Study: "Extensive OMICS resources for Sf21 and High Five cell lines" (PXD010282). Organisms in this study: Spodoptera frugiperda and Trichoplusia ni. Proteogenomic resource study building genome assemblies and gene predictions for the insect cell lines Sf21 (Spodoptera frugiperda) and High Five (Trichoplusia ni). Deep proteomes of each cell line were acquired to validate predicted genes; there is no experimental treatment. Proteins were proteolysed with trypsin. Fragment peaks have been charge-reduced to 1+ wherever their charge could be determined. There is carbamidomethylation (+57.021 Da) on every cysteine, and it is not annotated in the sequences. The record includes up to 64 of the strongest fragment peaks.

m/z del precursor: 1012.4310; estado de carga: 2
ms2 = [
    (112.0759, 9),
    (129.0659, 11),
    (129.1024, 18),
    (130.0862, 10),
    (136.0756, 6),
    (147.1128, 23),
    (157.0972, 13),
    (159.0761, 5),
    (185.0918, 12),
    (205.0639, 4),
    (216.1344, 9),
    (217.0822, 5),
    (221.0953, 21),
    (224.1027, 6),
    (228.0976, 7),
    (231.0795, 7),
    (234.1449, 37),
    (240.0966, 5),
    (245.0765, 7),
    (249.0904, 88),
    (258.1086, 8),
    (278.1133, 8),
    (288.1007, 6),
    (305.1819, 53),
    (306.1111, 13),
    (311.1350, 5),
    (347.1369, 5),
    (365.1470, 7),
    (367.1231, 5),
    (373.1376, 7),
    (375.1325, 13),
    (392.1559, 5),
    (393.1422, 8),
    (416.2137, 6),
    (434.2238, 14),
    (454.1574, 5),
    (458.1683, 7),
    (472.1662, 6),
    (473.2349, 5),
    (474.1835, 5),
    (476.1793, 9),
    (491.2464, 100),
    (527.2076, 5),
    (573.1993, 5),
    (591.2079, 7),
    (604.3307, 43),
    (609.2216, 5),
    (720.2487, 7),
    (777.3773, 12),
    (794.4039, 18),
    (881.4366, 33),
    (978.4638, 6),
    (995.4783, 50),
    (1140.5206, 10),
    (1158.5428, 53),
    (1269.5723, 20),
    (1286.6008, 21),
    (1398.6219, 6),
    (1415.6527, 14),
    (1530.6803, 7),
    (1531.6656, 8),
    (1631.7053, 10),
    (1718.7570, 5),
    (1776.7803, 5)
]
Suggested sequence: M[+15.9949]TGSTDEQYNSW[+3.9949]LGEASK (prob. 0.90)
Formula: C83H126N22O35S | Precursor mass error: -0.1 ppm | Intensity explained: 87% | Cleavages seen: 16 of 17 | Observed mass: 2022.847 Da | Order not fixed by the main ion series: M1-T2
Assigned peaks:
y1	147.1128
y2	234.1449
y3	305.1819
y4	434.2238
y5	491.2464
y6	604.3307
y7	794.4039
y8	881.4366
y9	995.4783
y10	1158.5428
y11	1286.6008
y12	1415.6527
y13	1530.6803
y14	1631.7053
y15	1718.7570
b2	249.0904
b3	306.1111
b4	393.1422
b6	609.2216
y1-H2O	129.1024
y1-NH3	130.0862
y2-H2O	216.1344
y4-H2O	416.2137
y5-H2O	473.2349
y7-NH3	777.3773
y11-NH3	1269.5723
y12-NH3	1398.6219
b2-CH4SO	185.0918
b2-H2O	231.0795
b3-H2O	288.1007
b4-H2O	375.1325
b5-H2O	476.1793
b6-H2O	591.2079
b7-H2O	720.2487
a2	221.0953
a3	278.1133
a4	365.1470
TG internal	159.0761
TD internal	217.0822
EQ-H2O internal	240.0966
DE internal	245.0765
EQ internal	258.1086
DEQ internal	373.1376
NSW[+3.9949] internal	392.1559
TDEQ internal	474.1835
immonium Y	136.0756